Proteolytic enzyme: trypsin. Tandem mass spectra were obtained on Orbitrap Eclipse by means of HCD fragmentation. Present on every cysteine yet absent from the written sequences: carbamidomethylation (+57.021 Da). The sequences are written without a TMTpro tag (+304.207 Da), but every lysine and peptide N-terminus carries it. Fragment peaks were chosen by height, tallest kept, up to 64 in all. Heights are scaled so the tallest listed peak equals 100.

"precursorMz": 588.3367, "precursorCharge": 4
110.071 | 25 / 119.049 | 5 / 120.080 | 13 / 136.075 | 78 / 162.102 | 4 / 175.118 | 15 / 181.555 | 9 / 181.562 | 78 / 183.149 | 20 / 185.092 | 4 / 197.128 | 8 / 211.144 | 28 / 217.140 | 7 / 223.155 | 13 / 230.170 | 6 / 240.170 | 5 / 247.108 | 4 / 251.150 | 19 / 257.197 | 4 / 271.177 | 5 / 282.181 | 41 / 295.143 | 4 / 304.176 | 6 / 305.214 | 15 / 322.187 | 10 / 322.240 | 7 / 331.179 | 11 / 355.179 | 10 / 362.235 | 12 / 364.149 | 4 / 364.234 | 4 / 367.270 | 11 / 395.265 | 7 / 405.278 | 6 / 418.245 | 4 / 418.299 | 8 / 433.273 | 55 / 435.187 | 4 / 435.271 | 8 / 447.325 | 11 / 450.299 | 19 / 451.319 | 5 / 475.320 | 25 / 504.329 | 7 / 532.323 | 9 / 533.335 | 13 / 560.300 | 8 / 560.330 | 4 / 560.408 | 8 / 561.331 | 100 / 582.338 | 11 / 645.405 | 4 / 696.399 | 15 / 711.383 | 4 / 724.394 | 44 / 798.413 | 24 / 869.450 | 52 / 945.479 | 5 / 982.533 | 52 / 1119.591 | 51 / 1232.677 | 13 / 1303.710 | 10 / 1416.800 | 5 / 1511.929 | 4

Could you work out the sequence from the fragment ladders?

From precursor m/z 588.3367 and charge 4+, the neutral mass comes to 2349.318 Da.

y series (read from the C-terminus; start 19.018, water plus a proton):
y1 175.118: +156.100 = R
y3 435.271: +260.153 = a gap that fits F + L/I (order open)
y4 582.338: +147.067 = F
y5 711.383: +129.045 = E
y6 798.413: +87.030 = S
y7 869.450: +71.037 = A
y8 982.533: +113.083 = L/I
y9 1119.591: +137.058 = H
y10 1232.677: +113.086 = L/I
y11 1303.710: +71.033 = A
y12 1416.800: +113.090 = L/I
What remains between the final y ion and the whole peptide (MH+)? 933.52 = a stretch of undetermined residues

b series, N-terminal residue first, counted from a proton (1.007):
b1 433.273: +432.266 = Q with the terminal +304.21
b2 561.331: +128.058 = Q
b3 724.394: +163.063 = Y

Joining the ladders at b 724.394 and y 1416.800: 210.14 = a gap that fits L/I + P (order open)

These singly charged ions give only part of the sequence: QQY(210.14 Da)LALHLASEF(260.153 Da)R. Mass does not tell L from I, so L stands for either.

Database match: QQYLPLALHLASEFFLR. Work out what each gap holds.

- LP: calculated 210.137, observed 210.14
- FL: calculated 260.152, observed 260.153
Its calculated mass is 2349.317 Da, and the precursor gives 2349.318.

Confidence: 0.99
Marked peaks:
| m/z | ion |
|---|---|
| 175.118 | y1 |
| 435.271 | y3 |
| 582.338 | y4 |
| 711.383 | y5 |
| 798.413 | y6 |
| 869.450 | y7 |
| 982.533 | y8 |
| 1119.591 | y9 |
| 560.300 | y9²⁺ |
| 1232.677 | y10 |
| 1303.710 | y11 |
| 1416.800 | y12 |
| 433.273 | b1 |
| 561.331 | b2 |
| 724.394 | b3 |
| 271.177 | y2-NH3 |
| 418.245 | y3-NH3 |
| 405.278 | a1 |
| 533.335 | a2 |
| 696.399 | a3 |
| 183.149 | LP-CO internal |
| 211.144 | LP internal |
| 223.155 | LH-CO internal |
| 251.150 | LH internal |
| 282.181 | PLA internal |
| 295.143 | FF internal |
| 322.187 | ALH internal |
| 364.149 | SEF internal |
| 364.234 | LHL internal |
| 395.265 | LPLA internal |
| 435.187 | ASEF internal |
| 532.323 | PLALH internal |
| 645.405 | PLALHL internal |
| 110.071 | imm. H |
| 120.080 | imm. F |
| 136.075 | imm. Y |
| 305.214 | tag ion |